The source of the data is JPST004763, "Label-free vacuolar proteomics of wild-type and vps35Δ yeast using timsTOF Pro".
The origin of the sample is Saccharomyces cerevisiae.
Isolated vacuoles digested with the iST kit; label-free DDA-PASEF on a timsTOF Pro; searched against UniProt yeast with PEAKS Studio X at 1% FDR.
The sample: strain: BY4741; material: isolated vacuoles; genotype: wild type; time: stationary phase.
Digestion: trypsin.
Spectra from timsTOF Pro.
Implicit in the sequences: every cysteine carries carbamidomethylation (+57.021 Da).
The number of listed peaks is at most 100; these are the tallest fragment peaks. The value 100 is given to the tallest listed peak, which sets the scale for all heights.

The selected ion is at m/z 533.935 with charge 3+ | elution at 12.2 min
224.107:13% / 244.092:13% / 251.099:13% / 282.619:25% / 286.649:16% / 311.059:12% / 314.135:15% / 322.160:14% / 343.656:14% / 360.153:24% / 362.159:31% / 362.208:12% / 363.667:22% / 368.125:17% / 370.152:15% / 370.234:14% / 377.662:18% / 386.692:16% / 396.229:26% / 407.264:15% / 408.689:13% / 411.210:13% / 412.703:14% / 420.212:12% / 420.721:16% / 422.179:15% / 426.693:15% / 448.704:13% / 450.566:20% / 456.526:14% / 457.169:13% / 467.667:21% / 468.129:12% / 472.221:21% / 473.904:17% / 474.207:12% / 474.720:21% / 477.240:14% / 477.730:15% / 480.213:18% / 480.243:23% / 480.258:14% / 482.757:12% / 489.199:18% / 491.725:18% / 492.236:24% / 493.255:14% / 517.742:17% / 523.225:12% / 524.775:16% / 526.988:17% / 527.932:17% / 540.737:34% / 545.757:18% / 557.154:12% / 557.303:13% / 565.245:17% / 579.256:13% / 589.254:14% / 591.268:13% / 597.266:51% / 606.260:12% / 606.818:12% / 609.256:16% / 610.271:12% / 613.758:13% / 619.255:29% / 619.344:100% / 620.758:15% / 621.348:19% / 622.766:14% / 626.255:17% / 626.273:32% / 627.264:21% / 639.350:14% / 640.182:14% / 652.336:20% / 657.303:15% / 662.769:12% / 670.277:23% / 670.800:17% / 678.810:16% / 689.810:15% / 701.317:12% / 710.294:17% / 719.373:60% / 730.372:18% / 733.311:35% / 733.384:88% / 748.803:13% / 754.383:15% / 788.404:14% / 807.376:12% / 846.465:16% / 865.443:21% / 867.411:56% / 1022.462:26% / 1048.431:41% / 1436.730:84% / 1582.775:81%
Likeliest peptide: YSHTHQLNPDFIK
Match probability: 99%
Formula: C73H106N20O21 | Calculated monoisotopic mass: 1598.7841 Da | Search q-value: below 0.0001 | Source protein: Acetolactate synthase catalytic subunit, mitochondrial (ILV2, P07342) | Residues: 595-607 | Precursor neutral mass: 1598.783 Da | Order not fixed by the main ion series: P9-D10, I12-K13
Matched peaks:
* 251.099 = b2
* 360.153 = internal PDF
* 370.152 = b3-H2O
* 377.662 = b6^2
* 407.264 = y3
* 450.566 = y11^3
* 489.199 = b4
* 527.932 = precursor-H2O^3
* 597.266 = b10^2
* 606.818 = y10^2
* 619.344 = y5
* 626.273 = b5
* 670.800 = b11^2
* 733.384 = y6
* 846.465 = y7
* 867.411 = b7
* 1436.730 = y12